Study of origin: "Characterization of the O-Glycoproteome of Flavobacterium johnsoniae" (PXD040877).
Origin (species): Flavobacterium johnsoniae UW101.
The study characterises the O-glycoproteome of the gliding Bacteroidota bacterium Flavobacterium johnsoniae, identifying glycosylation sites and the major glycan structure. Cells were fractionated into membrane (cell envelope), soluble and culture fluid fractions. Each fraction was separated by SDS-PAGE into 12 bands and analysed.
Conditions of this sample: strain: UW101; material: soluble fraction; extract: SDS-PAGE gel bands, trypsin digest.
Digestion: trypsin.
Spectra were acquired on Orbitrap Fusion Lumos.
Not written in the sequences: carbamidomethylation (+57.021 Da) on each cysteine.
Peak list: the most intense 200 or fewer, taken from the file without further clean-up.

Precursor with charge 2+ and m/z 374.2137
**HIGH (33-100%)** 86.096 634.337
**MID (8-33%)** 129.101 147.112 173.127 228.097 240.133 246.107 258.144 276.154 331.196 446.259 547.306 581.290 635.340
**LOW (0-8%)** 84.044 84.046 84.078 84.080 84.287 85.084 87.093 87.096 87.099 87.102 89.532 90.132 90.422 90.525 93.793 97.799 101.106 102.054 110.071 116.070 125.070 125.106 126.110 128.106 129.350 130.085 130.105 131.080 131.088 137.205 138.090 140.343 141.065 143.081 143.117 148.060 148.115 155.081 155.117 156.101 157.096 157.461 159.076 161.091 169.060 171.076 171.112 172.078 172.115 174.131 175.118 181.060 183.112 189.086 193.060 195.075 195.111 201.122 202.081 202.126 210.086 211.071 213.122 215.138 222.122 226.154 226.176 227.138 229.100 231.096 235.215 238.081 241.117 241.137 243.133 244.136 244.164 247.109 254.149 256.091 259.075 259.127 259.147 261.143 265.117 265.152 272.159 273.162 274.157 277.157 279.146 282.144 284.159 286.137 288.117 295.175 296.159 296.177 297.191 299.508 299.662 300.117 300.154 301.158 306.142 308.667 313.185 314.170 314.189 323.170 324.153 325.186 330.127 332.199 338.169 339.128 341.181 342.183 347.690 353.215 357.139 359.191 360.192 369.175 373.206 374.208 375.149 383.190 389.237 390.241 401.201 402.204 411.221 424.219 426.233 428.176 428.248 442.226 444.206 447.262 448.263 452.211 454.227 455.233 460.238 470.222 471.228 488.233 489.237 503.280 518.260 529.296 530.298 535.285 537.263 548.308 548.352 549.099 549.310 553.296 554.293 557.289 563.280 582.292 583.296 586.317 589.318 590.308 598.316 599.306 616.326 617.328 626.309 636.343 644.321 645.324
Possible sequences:
1. LSTGIEK	99%
Modifications: none
Formula: C32H58N8O12
Theoretical neutral mass: 746.4174 Da
Share of listed intensity explained: 81%
Bonds covered: 6 of 6
Source protein: Enolase (eno, A5FN12)
Location: 326-332
Protein's organism: Flavobacterium johnsoniae
Precursor neutral mass: 746.413 Da
Explained peaks: 84.044 Imm-E-H2O; 84.080 Imm-K-NH3; 85.084 Imm-K-NH3+i; 86.096 Imm-L/I; 87.099 Imm-L/I+i; 101.106 Imm-K; 102.054 Imm-E; 129.101 y1-H2O; 130.085 y1-NH3; 130.105 y1-H2O+i; 131.080 int(TG-CO); 131.088 y1-NH3+i; 141.065 int(TG-H2O); 143.117 int(GI-CO); 147.112 y1; 148.115 y1+i; 159.076 int(TG); 161.091 int(ST-CO); 171.076 int(ST-H2O); 171.112 int(GI); 172.078 int(ST-H2O)+i; 172.115 int(GI)+i; 173.127 a2; 174.131 a2+i; 183.112 b2-H2O; 189.086 int(ST); 201.122 b2; 202.126 b2+i; 215.138 int(IE-CO); 228.097 int(STG-H2O); 229.100 int(STG-H2O)+i; 243.133 int(IE); 244.136 int(IE)+i; 246.107 int(STG); 247.109 int(STG)+i; 254.149 int(TGI-H2O); 258.144 y2-H2O; 259.127 y2-NH3; 259.147 y2-H2O+i; 265.152 y5-H2O^2; 272.159 int(TGI); 273.162 int(TGI)+i; 274.157 y5^2; 276.154 y2; 277.157 y2+i; 282.144 int(GIE-H2O); 284.159 b3-H2O; 300.154 int(GIE); 301.158 int(GIE)+i; 308.667 y6-H2O^2; 331.196 a4; 332.199 a4+i; 341.181 b4-H2O; 342.183 b4-H2O+i; 359.191 b4; 360.192 b4+i; 389.237 y3; 390.241 y3+i; 401.201 int(TGIE); 402.204 int(TGIE)+i; 428.248 y4-H2O; 446.259 y4; 447.262 y4+i; 448.263 y4+2i; 529.296 y5-H2O; 530.298 y5-H2O+i; 547.306 y5; 548.308 y5+i; 549.310 y5+2i; 616.326 y6-H2O; 617.328 y6-H2O+i; 634.337 y6; 635.340 y6+i; 636.343 y6+2i